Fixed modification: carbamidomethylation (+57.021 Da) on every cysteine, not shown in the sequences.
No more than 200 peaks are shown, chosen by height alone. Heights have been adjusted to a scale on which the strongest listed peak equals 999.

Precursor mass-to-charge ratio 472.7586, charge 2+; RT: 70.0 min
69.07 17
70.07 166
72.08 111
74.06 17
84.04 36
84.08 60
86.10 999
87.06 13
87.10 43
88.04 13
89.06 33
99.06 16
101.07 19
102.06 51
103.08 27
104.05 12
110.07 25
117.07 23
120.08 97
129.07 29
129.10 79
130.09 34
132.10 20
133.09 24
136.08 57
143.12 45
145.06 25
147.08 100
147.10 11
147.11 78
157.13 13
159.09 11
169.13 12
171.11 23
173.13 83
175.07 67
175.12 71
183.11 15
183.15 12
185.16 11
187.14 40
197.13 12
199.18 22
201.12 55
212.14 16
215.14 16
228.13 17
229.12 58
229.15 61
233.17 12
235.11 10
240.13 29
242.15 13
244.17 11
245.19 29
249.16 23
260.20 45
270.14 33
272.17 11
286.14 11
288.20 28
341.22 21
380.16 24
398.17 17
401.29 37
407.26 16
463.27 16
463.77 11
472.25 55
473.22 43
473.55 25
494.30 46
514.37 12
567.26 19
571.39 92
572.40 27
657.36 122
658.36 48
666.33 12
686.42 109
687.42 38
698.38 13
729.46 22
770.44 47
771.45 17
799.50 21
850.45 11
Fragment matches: 84.08 immonium K-NH3, 86.10 immonium L/I, 87.10 immonium L/I+i, 120.08 immonium F, 129.10 y1-H2O, 130.09 y1-NH3, 136.08 immonium Y, 147.08 a2, 147.11 y1, 173.13 int SI-CO, 175.07 b2, 183.11 int SI-H2O, 201.12 int SI, 235.11 int SF, 260.20 y2, 270.14 b3-H2O, 380.16 int YSF-H2O, 398.17 int YSF, 407.26 y3, 494.30 y4, 657.36 y5, 658.36 y5+i, 770.44 y6, 771.45 y6+i
Assignment: SSIYSFLK, probability 99%
Mods: none; Bonds covered: 6 of 7; Protein: Uncharacterized protein (GL50803_0014704, A8B666); Measured neutral mass: 943.503 Da; Order not shown by the fragments: none
Probably co-isolated: GSLDGLILR [z=2] - 145.06 b2, 175.12 y1, 288.20 y2, 401.29 y3, 514.37 y4, 571.39 y5, 686.42 y6, 799.50 y7

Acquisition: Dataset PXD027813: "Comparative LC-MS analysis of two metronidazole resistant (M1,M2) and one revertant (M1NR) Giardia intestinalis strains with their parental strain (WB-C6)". Derived from Giardia lamblia ATCC 50803. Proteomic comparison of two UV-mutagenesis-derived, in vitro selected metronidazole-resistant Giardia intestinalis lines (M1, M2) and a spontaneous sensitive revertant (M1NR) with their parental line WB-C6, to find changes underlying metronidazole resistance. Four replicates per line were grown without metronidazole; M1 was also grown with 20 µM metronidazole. Sample details: material: trophozoite cells; medium: TYI-S-33; strain: WB-C6; genotype: parental, metronidazole sensitive. The protease used was trypsin. Instrument and fragmentation method: Q Exactive Plus, HCD.